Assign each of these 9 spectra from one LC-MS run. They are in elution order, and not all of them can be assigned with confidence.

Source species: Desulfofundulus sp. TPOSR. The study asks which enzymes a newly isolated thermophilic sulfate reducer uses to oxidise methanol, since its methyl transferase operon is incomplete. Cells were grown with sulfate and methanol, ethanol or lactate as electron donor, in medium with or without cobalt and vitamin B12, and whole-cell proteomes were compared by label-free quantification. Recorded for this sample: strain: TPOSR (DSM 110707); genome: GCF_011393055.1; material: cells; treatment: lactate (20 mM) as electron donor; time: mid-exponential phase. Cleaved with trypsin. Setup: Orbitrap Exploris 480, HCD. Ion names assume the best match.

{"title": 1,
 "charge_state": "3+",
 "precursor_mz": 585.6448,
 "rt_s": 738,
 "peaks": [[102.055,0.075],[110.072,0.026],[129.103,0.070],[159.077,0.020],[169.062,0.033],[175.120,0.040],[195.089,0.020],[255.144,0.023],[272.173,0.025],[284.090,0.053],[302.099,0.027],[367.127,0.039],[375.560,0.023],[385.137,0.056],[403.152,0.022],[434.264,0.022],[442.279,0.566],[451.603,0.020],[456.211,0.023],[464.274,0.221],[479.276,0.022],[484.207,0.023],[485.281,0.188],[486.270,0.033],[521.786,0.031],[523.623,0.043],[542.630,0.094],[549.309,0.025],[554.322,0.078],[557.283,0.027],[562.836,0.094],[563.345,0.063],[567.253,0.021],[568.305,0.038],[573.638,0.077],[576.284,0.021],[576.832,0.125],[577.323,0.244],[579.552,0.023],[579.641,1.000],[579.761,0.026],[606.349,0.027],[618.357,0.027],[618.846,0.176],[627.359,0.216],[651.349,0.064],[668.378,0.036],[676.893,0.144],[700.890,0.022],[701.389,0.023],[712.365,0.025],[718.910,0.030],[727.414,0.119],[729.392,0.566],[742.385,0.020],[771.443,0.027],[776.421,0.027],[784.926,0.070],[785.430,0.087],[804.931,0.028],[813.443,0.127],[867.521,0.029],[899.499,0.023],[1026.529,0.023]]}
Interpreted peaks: 175.120 (y1 +R), 272.173 (y2 +P), 867.521 (y8), 434.264 (y8++), 562.836 (y10++ +TR), 627.359 (y11++ +E), 676.893 (y12++ +V), 727.414 (y13++ +T), 485.281 (y13+++), 784.926 (y14++ +D), 523.623 (y14+++), 813.443 (y15++ +G), 542.630 (y15+++), 302.099 (b3 +EGD), 403.152 (b4 +T), 742.385 (b14++), 255.144 (y2-NH3), 554.322 (y10-NH3++), 618.357 (y11-H2O++), 618.846 (y11-NH3++), 668.378 (y12-NH3++), 718.910 (y13-NH3++), 776.421 (y14-NH3++), 804.931 (y15-NH3++), 169.062 (b2-H2O), 284.090 (b3-H2O), 385.137 (b4-H2O), 484.207 (b5-H2O), 576.284 (b11-H2O++), 102.055 (a1), 159.077 (a2), 579.641 (precursor-H2O+++), 486.270 (internal-VETR), 785.430 (y14++ isotope)
Candidate sequences:
  EGDTVETRPIAGTRPR	confident, 99%
Specificity: one end was not made by the enzyme

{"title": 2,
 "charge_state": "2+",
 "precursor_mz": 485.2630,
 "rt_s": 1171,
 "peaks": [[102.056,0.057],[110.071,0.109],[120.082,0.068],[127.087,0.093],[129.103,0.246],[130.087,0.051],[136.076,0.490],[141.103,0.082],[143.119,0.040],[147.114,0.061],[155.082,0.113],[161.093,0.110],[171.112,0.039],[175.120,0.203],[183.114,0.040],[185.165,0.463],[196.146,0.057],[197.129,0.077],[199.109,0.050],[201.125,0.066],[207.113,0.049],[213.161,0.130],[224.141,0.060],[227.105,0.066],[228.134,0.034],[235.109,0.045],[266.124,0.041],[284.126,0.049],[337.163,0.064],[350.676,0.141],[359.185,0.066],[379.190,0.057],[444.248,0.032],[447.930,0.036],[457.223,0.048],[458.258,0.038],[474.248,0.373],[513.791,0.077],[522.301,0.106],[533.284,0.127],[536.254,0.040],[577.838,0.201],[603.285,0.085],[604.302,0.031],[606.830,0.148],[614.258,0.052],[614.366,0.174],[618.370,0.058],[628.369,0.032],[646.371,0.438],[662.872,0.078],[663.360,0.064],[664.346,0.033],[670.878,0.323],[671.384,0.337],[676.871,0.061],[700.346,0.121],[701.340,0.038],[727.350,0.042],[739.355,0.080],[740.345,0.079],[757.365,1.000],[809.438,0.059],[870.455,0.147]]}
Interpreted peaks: 175.120 (y1 +R), 474.248 (y3 +PW[Oxidation]), 603.285 (y4 +E), 700.346 (y5 +P), 350.676 (y5++), 757.365 (y6 +G), 379.190 (y6++), 870.455 (y7 +L), 213.161 (b2 +VL), 359.185 (y2-H2O), 457.223 (y3-NH3), 739.355 (y6-H2O), 740.345 (y6-NH3), 185.165 (a2), 284.126 (internal-GPE), 102.056 (Imm-E)
Candidate sequences:
  VLGPEPW[Oxidation]R	leaning, 65%
  VLGPEP[Oxidation]WR	doubtful, 5%
Positional isomers that this scan does not fully resolve.

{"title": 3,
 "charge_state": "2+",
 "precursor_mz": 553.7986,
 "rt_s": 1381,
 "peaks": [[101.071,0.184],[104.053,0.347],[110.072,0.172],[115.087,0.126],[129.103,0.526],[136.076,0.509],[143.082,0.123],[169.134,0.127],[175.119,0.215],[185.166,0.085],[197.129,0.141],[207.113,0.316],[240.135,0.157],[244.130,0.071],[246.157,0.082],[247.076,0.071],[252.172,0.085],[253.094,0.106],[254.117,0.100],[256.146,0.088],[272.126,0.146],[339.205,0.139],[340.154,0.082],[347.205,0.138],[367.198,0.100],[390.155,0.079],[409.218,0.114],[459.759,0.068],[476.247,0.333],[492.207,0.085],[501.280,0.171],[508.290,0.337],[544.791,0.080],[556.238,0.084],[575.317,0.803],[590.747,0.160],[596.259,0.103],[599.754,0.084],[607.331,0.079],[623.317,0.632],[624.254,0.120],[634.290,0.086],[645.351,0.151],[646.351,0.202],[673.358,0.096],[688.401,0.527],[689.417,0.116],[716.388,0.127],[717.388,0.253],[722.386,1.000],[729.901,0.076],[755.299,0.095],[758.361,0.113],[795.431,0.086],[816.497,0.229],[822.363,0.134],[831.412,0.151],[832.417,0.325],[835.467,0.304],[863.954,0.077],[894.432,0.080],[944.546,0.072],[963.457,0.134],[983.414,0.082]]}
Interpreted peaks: 175.119 (y1 +R), 246.157 (y2 +A), 409.218 (y3 +Y), 508.290 (y4 +V), 623.317 (y5 +D), 722.386 (y6 +V), 835.467 (y7 +I), 459.759 (y8++ +T[Dehydrated]), 272.126 (b3 +STT[Dehydrated]), 501.280 (y9-H2O++), 254.117 (b3-H2O), 367.198 (b4-H2O), 244.130 (a3), 544.791 (precursor-H2O++), 136.076 (Imm-Y)
Candidate sequences:
  STT[Dehydrated]IVDVYAR	tentative, 55%
  ST[Dehydrated]TIVDVYAR	doubtful, 20%
  S[Dehydrated]TTIVDVYAR	doubtful, 15%
Positional isomers that this scan does not fully resolve.

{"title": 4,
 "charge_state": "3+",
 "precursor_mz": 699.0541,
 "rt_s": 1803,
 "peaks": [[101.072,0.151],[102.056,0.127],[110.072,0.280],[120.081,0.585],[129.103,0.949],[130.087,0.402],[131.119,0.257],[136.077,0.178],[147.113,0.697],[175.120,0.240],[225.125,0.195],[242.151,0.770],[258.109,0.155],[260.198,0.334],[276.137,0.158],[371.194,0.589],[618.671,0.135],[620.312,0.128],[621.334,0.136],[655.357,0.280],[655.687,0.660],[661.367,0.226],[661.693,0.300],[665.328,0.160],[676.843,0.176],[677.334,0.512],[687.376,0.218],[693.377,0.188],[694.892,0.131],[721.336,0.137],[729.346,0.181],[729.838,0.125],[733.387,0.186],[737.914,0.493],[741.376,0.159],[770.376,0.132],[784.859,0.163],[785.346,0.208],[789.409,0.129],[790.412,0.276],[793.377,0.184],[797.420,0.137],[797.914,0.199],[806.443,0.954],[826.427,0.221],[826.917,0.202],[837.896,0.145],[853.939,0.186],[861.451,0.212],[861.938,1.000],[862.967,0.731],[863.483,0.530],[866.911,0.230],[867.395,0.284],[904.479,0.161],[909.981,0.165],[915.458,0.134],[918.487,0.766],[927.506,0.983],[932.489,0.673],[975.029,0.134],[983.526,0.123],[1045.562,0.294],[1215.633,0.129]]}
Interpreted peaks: none made
Candidate sequences: no reliable match

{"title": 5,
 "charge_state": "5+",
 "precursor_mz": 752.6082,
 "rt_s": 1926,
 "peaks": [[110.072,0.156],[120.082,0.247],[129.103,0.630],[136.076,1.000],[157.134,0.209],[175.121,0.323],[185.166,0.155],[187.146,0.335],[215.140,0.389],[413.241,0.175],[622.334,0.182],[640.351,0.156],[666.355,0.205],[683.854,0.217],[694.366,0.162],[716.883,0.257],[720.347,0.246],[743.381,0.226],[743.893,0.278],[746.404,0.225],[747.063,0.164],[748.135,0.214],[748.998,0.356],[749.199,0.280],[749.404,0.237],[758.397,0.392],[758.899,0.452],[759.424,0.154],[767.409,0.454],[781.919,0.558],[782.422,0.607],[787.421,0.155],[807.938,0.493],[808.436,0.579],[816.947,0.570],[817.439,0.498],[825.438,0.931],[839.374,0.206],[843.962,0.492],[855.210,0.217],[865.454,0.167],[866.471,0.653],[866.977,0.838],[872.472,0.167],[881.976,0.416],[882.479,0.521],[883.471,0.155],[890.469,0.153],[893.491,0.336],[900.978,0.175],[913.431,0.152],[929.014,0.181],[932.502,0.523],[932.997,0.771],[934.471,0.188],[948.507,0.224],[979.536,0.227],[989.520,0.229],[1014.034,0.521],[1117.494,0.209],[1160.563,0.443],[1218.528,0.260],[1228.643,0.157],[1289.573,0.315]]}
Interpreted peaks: 683.854 (y11++), 781.919 (y13++ +PV), 825.438 (y14++ +S), 881.976 (y15++ +I), 932.502 (y16++ +T), 1014.034 (y17++ +Y), 413.241 (b4), 716.883 (b14++), 767.409 (b15++ +T), 816.947 (b16++ +V), 866.471 (b17++ +V), 129.103 (y1-H2O), 758.397 (b15-H2O++), 758.899 (b15-NH3++), 807.938 (b16-H2O++), 808.436 (b16-NH3++), 989.520 (b19-H2O++), 157.134 (a2), 748.998 (precursor-NH3^5), 187.146 (internal-TI-CO), 215.140 (internal-TI), 110.072 (Imm-H), 136.076 (Imm-Y), 749.199 (precursor-NH3^5 isotope), 749.404 (precursor-NH3^5 2nd isotope), 782.422 (y13++ isotope), 866.977 (b17++ isotope), 882.479 (y15++ isotope), 932.997 (y16++ isotope)
Candidate sequences:
  AIEVVKQEGAHAQATVVYTISPVHDLEYYVKTAK selected as M+1	fairly confident, 90%

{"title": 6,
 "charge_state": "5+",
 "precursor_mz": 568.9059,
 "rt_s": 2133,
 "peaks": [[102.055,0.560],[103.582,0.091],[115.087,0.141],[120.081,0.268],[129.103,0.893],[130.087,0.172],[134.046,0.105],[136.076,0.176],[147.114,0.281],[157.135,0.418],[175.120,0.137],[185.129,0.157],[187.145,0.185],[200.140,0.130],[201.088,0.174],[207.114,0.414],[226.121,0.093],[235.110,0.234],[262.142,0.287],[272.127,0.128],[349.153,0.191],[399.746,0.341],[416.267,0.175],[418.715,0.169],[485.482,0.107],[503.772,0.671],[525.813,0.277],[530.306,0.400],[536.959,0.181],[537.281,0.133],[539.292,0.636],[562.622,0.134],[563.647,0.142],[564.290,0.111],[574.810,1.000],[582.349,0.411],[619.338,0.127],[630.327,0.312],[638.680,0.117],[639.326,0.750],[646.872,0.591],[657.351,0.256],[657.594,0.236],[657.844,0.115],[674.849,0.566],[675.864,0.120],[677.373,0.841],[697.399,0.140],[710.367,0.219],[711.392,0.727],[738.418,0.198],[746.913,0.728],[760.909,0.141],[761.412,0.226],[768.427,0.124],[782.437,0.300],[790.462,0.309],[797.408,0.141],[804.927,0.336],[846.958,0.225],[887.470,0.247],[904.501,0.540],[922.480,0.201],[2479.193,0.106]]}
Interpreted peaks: none made
Candidate sequences: unidentified

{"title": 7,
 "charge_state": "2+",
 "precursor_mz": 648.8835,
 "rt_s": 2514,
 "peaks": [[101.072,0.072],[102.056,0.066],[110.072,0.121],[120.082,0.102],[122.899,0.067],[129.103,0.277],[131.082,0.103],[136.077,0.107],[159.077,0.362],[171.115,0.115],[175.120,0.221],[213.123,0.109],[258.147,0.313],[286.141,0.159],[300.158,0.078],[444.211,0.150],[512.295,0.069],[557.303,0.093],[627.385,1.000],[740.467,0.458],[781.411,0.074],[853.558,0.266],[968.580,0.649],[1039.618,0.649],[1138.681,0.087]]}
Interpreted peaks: 175.120 (y1 +R), 627.385 (y5), 740.467 (y6 +L), 853.558 (y7 +L), 968.580 (y8 +D), 1039.618 (y9 +A), 1138.681 (y10 +V), 159.077 (b2 +SA), 258.147 (b3 +V), 444.211 (b5 +AD), 557.303 (b6 +L), 131.082 (a2), 171.115 (internal-AV), 286.141 (internal-VAD), 300.158 (internal-ADL), 102.056 (Imm-E)
Candidate sequences:
  SAVADLLPILER	confident, 99%
Specificity: one end was not made by the enzyme

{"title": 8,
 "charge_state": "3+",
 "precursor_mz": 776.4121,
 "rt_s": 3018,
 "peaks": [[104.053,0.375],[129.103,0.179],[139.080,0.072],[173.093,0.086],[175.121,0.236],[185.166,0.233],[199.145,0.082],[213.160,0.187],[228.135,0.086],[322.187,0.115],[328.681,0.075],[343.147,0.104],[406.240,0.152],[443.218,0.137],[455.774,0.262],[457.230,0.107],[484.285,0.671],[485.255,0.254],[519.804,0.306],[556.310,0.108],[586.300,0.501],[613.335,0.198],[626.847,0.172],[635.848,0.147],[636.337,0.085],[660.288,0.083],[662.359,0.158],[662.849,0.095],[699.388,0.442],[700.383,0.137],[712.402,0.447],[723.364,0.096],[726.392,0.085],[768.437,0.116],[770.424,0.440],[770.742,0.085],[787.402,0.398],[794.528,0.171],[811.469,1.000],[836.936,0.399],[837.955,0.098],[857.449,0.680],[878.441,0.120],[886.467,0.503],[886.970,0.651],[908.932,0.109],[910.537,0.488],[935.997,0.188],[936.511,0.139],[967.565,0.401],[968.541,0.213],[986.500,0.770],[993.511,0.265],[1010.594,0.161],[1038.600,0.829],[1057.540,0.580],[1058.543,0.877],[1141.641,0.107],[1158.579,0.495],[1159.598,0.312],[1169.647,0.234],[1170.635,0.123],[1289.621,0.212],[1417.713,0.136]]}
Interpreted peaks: none made
Candidate sequences: unidentified

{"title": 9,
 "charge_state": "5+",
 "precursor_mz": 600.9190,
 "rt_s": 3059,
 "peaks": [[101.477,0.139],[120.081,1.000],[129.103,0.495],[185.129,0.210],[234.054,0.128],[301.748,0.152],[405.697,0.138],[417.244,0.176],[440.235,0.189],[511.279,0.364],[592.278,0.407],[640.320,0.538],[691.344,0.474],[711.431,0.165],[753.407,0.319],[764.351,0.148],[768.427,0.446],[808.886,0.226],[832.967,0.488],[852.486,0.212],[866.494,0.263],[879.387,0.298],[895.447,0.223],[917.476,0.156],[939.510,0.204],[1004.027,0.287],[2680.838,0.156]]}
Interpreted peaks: 440.235 (y4), 511.279 (y5 +A), 640.320 (y6 +E), 753.407 (y7 +I), 866.494 (y8 +L), 768.427 (y14++), 939.510 (y17++ +DVQ), 1004.027 (y18++ +E), 592.278 (b5), 691.344 (b6 +V), 895.447 (b8 +FG), 120.081 (Imm-F)
Candidate sequences:
  KYN[Deamidated]GQVFGVEDVQDVVEKVLIEAGHAR	leaning, 80%
  KYNGQ[Deamidated]VFGVEDVQDVVEKVLIEAGHAR	doubtful, 5%
Positional isomers that this scan does not fully resolve.